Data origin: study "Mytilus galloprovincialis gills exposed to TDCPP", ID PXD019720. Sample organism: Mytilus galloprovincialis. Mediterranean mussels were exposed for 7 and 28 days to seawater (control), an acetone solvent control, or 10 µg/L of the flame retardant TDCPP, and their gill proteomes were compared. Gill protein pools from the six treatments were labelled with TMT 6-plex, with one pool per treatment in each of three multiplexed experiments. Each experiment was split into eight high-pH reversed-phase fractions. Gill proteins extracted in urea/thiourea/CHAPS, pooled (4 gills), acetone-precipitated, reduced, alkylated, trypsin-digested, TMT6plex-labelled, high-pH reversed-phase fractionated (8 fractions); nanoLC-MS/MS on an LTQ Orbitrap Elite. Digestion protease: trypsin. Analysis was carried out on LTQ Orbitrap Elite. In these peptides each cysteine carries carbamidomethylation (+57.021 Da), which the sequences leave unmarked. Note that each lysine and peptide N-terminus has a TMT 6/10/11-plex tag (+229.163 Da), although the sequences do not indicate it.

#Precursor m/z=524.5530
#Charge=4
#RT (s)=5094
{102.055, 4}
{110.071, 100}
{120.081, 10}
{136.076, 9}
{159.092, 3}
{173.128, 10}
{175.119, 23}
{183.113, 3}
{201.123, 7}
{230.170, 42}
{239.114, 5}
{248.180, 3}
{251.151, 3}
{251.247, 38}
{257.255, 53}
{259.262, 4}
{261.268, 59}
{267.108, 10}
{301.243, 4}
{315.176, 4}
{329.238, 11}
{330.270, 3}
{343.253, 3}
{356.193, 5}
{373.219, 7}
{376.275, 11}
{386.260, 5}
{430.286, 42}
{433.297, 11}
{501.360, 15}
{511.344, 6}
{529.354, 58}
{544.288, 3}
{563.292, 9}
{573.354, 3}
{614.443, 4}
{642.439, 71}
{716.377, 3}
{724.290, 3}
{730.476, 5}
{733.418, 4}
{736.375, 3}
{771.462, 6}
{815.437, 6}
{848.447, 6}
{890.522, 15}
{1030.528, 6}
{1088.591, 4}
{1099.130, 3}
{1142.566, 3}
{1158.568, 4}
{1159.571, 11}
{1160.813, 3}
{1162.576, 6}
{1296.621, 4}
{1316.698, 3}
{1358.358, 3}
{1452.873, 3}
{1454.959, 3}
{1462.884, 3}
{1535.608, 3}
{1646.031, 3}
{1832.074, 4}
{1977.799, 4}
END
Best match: VTVLHEVDQDKPTR
ID confidence: 0.99
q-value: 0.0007; Protein's organism: Mytilus galloprovincialis; Stretches of unproven order: E6-V7, D8-D10, P12-T13
Peak identities:
imm(H) 110.071
b4 642.439
b3 529.354
b2 430.286
intact tag 230.170
y1 175.119
b6-H2O 890.522
a3 501.360
b1 329.238
int TV-CO 173.128
int HE 267.108
y3 373.219
int TV 201.123
b3-H2O 511.344
int HE-CO 239.114
y4 730.476
y3-NH3 356.193
imm(E) 102.055
y7 1088.591
a1 301.243
a4 614.443
int DQDK 716.377
int TV-H2O 183.113
int LH 251.151
y9 1316.698